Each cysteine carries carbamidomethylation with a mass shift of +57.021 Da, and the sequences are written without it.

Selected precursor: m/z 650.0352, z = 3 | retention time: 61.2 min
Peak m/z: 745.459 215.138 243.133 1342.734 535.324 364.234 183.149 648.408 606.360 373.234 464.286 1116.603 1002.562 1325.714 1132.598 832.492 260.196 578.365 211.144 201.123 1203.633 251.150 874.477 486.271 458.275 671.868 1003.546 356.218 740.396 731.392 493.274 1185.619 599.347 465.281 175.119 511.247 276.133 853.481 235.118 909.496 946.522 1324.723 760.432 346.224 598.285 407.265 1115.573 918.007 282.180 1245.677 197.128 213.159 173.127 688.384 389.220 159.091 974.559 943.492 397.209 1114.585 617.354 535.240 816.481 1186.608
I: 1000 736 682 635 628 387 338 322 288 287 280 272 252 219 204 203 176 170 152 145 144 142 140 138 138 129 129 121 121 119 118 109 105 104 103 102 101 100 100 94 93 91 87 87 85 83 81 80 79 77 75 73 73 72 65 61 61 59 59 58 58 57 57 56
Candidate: LELLHPLGENSPIAGFLK
ID confidence: 99%
PTMs: none | Elemental formula: C91H146N22O25 | Precursor mass error: +0.4 ppm | Matched intensity: 85% | Measured neutral mass: 1947.084 Da
Peak identities: y7+ (745.46); a2+ (215.14); b2+ (243.13); y13+ (1342.73); y5+ (535.32); LLH internal (364.23); PL-CO internal (183.15); y6+ (648.41); b5+ (606.36); y7++ (373.23); y4+ (464.29); b10+ (1116.60); b9+ (1002.56); y13-NH3+ (1325.71); y11+ (1132.60); y8+ (832.49); y2+ (260.20); a5+ (578.37); PL internal (211.14); b11+ (1203.63); LH internal (251.15); PIAGF internal (486.27); y13++ (671.87); b3+ (356.22); y14++ (740.40); y14-H2O++ (731.39); ELLH internal (493.27); b11-H2O+ (1185.62); PLGEN internal (511.25); AGF internal (276.13); y16++ (853.48); HP internal (235.12); y17-NH3++ (909.50); y13-H2O+ (1324.72); PLGENS internal (598.29); y3+ (407.27); y11-NH3+ (1115.57); y17++ (918.01); PIA internal (282.18); y12+ (1245.68); IAGF internal (389.22); a9+ (974.56); PLGE internal (397.21); y11-H2O+ (1114.59); b11-NH3+ (1186.61)

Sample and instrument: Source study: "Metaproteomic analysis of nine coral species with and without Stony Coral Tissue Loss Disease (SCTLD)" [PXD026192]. The sample: organism: Dichocoenia stokesii; material: coral nubbin (tissue with skeleton). Proteolytic enzyme: trypsin. Which instrument? Orbitrap Fusion Lumos.